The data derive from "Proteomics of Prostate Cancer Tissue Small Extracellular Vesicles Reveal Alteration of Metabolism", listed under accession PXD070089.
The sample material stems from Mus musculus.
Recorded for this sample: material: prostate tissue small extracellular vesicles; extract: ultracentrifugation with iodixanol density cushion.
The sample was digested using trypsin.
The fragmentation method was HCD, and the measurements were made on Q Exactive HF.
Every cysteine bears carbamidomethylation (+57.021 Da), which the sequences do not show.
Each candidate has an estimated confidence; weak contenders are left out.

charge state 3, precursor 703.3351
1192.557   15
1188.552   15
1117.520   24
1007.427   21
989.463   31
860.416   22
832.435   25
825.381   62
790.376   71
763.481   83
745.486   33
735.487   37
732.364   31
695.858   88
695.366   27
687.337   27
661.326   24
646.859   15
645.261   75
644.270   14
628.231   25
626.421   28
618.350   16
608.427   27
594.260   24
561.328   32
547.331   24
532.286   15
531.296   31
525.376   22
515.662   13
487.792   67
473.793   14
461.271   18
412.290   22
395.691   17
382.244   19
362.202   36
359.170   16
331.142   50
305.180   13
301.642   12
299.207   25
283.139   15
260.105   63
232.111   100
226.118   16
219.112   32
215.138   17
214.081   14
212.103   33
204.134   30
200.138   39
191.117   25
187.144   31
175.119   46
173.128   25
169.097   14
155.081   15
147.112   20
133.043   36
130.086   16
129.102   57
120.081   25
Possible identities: unidentified
Measured neutral mass: 2106.983 Da